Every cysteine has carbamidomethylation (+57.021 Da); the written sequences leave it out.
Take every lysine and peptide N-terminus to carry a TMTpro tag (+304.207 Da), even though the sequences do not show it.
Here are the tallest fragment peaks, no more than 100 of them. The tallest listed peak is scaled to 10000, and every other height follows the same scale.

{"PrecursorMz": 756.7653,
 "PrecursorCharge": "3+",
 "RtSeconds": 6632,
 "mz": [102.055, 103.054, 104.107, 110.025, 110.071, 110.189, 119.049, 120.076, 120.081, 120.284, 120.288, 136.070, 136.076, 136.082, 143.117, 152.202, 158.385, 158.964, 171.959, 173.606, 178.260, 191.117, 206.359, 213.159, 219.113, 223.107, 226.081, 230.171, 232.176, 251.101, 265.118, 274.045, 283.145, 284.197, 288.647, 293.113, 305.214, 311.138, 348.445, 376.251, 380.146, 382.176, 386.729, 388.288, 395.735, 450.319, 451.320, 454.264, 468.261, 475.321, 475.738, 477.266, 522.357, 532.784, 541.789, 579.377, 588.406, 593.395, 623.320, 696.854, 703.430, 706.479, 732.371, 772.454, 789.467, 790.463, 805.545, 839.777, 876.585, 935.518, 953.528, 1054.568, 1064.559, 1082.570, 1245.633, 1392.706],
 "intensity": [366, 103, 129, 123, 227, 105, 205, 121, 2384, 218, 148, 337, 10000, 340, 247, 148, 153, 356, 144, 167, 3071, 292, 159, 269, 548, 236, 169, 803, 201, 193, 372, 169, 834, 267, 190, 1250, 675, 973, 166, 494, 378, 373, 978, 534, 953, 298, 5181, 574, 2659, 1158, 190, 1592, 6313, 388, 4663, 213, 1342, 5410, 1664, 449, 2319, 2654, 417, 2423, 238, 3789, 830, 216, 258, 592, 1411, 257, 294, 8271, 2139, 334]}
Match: AVLDSYEYFAVLAAK (secure, 99%)
Modified residues: only the fixed ones; Calculated mass: 2267.2699 Da; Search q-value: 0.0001; Source protein: Small ribosomal subunit protein uS10m (Mrps10, Q80ZK0)
Fragment matches: [(102.06, "E immonium"), (120.08, "F immonium"), (136.08, "Y immonium"), (191.12, "FA-CO internal"), (213.16, "VL internal"), (219.11, "FA internal"), (223.11, "SY-CO internal"), (251.10, "SY internal"), (265.12, "YE-CO internal"), (283.15, "YF-CO internal"), (284.20, "AVL internal"), (293.11, "YE internal"), (305.21, "intact tag"), (311.14, "YF internal"), (376.25, "b1"), (380.15, "SYE internal"), (382.18, "YFA internal"), (451.32, "y1"), (475.32, "b2"), (522.36, "y2"), (588.41, "b3"), (593.40, "y3"), (703.43, "b4"), (706.48, "y4"), (772.45, "b5-H2O"), (790.46, "b5"), (805.55, "y5"), (876.59, "y6"), (935.52, "b6-H2O"), (953.53, "b6"), (1054.57, "a7"), (1064.56, "b7-H2O"), (1082.57, "b7"), (1245.63, "b8"), (1392.71, "b9")]

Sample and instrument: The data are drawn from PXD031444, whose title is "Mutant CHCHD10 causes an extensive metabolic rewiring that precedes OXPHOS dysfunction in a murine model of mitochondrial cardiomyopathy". The biological source of the sample is Mus musculus. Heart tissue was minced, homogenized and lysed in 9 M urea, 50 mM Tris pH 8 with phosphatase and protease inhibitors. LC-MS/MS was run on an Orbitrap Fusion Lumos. Sample conditions: material: heart. Enzyme used for proteolysis: trypsin. Measured on Orbitrap Fusion Lumos (HCD).